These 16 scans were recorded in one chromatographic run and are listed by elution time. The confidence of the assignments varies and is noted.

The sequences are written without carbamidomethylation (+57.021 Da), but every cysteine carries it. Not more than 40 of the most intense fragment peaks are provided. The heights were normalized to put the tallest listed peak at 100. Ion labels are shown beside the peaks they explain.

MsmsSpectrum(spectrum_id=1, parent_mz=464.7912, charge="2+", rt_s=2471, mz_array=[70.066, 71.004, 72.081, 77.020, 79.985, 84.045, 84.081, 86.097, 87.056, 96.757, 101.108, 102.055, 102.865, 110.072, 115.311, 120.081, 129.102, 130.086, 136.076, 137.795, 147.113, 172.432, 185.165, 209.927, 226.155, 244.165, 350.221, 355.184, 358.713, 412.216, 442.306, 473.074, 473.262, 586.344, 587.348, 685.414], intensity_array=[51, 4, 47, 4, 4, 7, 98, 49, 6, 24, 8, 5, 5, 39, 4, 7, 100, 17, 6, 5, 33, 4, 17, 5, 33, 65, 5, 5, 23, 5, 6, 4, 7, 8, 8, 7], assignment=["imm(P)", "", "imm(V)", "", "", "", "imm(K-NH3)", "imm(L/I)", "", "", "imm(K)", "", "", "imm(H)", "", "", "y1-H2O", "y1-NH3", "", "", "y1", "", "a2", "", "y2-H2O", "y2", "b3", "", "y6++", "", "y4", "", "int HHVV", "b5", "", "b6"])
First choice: VLHHVVPK
Assignment confidence: 95%
Could also be: none close
Chemical formula: C44H73N13O9; Calculated mass: 927.5654 Da; Intensity explained: 84%; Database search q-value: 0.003; Residues the ladder does not order: V1-L2

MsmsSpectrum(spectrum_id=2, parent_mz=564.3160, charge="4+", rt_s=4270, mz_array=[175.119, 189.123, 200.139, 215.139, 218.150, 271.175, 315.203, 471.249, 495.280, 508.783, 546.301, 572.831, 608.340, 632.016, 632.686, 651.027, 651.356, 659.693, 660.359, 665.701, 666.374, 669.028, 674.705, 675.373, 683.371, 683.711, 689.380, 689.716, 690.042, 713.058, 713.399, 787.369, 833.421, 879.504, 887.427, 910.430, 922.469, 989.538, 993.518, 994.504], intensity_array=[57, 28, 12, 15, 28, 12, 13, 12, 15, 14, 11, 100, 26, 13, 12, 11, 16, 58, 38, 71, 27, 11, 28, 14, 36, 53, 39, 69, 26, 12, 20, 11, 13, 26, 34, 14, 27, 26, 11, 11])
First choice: unknown

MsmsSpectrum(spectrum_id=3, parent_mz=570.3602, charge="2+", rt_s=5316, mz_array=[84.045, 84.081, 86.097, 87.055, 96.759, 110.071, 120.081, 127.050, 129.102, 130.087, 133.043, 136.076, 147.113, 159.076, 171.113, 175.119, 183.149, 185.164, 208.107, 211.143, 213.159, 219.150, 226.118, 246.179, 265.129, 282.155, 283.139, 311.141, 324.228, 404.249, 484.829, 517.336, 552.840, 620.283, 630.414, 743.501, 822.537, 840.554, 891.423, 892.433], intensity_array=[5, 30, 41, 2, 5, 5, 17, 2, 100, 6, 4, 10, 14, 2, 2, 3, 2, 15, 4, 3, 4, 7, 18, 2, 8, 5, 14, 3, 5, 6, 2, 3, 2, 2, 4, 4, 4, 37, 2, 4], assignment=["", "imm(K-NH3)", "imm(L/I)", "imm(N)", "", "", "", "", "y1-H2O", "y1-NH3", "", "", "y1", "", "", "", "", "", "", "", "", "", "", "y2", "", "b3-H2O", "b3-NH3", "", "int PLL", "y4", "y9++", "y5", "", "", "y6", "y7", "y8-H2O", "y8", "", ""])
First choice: GNKPLLIGTVK
Assignment confidence: 99%
Could also be: none close
Chemical formula: C52H94N14O14; Calculated mass: 1138.7074 Da; Intensity explained: 69%; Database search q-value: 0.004; Residues the ladder does not order: G1-N2, G8-T9

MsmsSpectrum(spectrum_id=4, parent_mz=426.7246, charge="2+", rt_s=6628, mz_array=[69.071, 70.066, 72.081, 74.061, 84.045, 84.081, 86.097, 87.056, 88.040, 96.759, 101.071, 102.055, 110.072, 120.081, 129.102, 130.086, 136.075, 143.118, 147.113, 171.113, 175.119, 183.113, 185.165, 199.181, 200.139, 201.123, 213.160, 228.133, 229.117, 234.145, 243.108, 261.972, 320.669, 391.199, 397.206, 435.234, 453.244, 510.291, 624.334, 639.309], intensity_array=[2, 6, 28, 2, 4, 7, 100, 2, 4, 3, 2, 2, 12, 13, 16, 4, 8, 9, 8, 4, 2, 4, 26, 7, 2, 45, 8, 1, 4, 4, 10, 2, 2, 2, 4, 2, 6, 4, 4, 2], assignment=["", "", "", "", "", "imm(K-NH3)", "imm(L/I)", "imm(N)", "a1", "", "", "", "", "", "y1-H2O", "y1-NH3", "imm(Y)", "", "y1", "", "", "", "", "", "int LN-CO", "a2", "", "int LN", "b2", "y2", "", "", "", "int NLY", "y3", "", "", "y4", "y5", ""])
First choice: DLNLYSK
Assignment confidence: 80%
Could also be: none close

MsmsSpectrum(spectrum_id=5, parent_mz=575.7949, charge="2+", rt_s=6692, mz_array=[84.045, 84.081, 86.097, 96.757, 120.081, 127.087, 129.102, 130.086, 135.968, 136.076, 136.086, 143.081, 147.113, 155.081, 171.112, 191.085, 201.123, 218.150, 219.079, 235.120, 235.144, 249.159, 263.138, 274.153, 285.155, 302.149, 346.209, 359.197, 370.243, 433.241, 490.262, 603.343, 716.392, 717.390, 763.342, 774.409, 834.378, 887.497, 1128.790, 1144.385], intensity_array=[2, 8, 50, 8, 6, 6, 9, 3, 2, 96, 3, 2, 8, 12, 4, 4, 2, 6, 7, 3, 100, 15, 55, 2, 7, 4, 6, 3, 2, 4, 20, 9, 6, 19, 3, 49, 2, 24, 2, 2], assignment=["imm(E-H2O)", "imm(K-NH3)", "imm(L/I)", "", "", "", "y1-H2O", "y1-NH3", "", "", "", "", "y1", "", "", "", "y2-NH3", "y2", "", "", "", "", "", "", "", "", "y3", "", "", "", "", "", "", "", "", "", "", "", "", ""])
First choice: M(ox)TKIEEGQAK
Assignment confidence: 80%
Could also be: none close
Probable co-eluting peptide: VYIGNLGSGAAK [z=2] - b2 263.138, y5 433.241, y6 490.262, y7 603.343, b7 717.390, y9 774.409, y10 887.497

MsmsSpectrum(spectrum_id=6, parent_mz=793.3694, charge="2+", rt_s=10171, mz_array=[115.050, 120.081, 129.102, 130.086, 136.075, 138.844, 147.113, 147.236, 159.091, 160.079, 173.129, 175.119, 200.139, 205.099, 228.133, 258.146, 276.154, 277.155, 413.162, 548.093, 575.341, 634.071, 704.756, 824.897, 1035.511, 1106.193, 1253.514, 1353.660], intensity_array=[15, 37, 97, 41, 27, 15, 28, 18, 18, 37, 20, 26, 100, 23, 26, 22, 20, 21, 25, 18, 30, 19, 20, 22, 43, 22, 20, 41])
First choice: none found

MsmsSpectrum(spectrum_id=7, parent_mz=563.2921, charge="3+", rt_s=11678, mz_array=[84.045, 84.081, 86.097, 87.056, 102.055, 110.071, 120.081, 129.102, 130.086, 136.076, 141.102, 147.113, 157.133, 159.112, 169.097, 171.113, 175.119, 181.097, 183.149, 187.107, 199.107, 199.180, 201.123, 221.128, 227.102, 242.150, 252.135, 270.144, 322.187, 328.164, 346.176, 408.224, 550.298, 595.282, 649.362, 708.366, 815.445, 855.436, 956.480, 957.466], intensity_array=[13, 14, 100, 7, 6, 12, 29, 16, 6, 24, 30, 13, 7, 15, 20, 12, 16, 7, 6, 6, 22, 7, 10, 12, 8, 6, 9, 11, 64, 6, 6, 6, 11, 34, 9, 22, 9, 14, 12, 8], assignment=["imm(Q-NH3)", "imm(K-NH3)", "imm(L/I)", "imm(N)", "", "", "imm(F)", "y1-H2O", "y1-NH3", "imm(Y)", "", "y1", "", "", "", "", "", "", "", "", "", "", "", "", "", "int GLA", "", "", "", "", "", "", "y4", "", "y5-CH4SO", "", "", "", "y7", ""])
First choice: FGLATNQSRYM(ox)QKK
Assignment confidence: 45%
Could also be: none close
Probable co-eluting peptide: APTFLGTDFR [z=2] - b2 169.097, y1 175.119, b3 270.144, y2 322.187, y5 595.282, y6 708.366, y7 855.436

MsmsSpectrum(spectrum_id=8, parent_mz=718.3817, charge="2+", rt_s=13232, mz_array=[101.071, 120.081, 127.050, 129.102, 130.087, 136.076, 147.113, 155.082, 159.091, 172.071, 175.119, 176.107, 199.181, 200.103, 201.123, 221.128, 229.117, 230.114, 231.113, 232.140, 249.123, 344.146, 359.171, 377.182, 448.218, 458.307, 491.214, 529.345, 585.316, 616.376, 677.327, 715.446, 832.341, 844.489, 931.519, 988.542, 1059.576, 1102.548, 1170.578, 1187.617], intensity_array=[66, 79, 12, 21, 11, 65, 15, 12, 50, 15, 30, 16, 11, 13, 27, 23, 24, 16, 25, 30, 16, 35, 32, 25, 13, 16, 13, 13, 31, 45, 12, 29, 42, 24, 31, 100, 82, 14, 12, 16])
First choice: not identified

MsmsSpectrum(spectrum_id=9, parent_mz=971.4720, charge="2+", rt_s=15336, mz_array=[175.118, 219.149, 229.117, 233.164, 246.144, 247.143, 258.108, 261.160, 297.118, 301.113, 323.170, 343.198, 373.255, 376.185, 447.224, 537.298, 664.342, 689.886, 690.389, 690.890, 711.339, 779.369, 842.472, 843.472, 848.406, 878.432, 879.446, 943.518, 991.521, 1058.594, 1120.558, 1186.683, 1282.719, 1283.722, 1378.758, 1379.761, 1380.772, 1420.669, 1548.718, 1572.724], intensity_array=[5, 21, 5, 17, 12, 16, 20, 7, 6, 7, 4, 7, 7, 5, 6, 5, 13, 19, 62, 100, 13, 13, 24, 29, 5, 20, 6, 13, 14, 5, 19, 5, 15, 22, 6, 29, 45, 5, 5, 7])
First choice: unassigned
Several fragments fit a peptide of similar m/z: FVEANPPQLTPGLSDVVR [z=2] - y1 175.118, b2 247.143, y3 373.255, b3 376.185, b4 447.224, y8 842.472, y9 943.518

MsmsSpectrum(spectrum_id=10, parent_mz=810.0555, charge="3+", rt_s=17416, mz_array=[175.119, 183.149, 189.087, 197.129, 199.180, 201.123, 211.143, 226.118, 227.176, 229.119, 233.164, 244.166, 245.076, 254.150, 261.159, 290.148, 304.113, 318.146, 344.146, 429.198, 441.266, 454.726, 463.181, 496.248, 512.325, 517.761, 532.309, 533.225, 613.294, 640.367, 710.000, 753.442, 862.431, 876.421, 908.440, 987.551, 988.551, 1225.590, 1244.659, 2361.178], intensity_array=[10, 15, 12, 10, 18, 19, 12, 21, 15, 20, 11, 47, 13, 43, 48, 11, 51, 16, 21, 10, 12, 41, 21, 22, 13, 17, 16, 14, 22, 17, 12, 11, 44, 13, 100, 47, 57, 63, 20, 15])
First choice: none found

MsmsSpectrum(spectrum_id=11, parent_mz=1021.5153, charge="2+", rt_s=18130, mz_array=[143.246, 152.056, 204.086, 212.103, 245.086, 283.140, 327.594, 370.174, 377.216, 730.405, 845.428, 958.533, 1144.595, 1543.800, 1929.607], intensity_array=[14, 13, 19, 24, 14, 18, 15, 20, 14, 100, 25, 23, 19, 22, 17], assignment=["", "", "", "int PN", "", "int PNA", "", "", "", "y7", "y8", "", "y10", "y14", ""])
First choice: TDPNASAIQWLDPLQTSGK
Assignment confidence: 90%
Could also be: none close
Chemical formula: C89H140N24O31; Calculated mass: 2041.0116 Da; Intensity explained: 58%; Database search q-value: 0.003; Residues the ladder does not order: T1-A5, S6-Q9, W10-L11, P13-K19

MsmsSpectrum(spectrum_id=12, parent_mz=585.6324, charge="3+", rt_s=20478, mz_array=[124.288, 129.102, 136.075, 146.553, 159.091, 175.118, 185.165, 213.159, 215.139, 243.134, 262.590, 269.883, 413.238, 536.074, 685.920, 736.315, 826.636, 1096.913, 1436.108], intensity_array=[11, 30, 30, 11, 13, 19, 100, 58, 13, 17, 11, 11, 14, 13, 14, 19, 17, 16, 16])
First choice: not identified

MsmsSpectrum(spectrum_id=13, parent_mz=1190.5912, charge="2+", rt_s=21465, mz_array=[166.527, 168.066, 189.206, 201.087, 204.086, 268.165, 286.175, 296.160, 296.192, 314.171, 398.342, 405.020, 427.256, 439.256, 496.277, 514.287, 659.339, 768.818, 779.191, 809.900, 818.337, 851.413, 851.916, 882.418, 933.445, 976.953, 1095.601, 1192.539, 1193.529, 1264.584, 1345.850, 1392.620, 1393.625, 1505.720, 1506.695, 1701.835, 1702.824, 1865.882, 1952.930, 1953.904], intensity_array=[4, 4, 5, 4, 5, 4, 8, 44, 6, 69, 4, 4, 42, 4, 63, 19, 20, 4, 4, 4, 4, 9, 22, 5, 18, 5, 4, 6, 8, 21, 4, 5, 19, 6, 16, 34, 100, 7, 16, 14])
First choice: not identified

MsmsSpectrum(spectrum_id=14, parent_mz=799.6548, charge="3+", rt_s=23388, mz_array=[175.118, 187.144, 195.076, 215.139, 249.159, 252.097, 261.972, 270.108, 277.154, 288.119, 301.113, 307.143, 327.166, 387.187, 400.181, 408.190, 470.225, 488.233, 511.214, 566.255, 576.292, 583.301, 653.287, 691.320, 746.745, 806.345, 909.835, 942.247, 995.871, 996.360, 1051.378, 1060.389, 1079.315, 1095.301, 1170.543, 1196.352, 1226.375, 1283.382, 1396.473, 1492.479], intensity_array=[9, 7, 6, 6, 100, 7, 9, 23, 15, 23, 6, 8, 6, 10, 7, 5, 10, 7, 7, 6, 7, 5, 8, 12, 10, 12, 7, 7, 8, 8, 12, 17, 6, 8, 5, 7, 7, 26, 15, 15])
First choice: unknown

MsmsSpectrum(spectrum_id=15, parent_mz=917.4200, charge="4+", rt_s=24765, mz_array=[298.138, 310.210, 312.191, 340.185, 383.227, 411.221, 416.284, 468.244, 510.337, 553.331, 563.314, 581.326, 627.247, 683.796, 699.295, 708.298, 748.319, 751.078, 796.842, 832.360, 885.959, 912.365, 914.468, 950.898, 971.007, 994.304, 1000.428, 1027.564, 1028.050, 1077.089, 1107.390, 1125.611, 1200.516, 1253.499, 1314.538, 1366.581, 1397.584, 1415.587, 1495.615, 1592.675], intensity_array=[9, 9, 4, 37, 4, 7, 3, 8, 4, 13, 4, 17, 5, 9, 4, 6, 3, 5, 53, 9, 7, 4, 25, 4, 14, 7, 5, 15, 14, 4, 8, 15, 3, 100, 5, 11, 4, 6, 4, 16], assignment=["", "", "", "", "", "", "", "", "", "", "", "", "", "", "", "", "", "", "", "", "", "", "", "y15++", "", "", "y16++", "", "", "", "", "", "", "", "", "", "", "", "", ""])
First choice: NRELNEQIDELEALVDMNDELEENHQELER
Assignment confidence: 60%
Could also be: none close

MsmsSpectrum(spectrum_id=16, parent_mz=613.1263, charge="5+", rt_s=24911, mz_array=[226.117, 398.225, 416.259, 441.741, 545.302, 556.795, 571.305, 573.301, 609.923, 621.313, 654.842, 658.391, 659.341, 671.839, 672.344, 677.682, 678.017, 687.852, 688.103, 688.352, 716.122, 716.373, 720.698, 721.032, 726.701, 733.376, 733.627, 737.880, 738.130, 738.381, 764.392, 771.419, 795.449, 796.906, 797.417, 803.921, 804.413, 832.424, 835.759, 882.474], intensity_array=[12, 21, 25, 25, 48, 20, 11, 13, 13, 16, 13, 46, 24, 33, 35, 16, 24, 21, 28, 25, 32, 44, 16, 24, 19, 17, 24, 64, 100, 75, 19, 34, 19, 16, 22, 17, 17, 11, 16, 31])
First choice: unidentified

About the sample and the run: Sampled organism(s): Trichoplax sp. H2. Experimental condition: material: whole animals. Enzyme used for proteolysis: trypsin. Instrument: Q Exactive (fragmentation by HCD).